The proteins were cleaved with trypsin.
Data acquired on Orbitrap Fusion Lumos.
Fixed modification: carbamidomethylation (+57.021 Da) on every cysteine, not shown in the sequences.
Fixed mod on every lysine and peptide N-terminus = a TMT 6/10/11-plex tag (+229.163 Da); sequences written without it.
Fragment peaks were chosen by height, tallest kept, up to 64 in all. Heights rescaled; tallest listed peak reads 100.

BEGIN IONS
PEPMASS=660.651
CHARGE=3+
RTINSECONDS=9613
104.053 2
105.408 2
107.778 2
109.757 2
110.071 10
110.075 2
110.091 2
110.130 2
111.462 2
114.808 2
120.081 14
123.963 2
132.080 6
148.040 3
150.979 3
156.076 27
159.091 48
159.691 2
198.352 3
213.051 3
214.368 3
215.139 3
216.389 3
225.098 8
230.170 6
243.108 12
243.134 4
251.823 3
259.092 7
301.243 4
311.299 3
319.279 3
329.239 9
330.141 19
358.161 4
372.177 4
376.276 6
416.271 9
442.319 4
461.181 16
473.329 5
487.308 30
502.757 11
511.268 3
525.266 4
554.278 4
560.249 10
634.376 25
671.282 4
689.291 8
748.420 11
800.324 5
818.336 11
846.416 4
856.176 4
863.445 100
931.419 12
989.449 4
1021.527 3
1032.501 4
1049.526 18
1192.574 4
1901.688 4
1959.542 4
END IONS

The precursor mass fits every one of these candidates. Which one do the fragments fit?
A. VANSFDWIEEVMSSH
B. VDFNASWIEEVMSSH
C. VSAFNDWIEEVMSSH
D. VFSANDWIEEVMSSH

VSAFNDWIEEVMSSH, option C.

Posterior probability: 0.99
Assignments: y1 (156.076), y2 (243.108), y3 (330.141), y4 (461.181), y5 (560.249), y6 (689.291), y7 (818.336), y8 (931.419), b1 (329.239), b2 (416.271), b3 (487.308), b4 (634.376), b5 (748.420), b6 (863.445), b7 (1049.526), y2-H2O (225.098), y6-H2O (671.282), y7-H2O (800.324), b6-NH3 (846.416), b7-NH3 (1032.501), a1 (301.243), a7 (1021.527), int(IE-CO) (215.139), int(IE) (243.134), int(EE) (259.092), int(EEV) (358.161), int(IEE) (372.177), immonium M (104.053), immonium H (110.071), immonium F (120.081), immonium W (159.091), whole tag (230.170)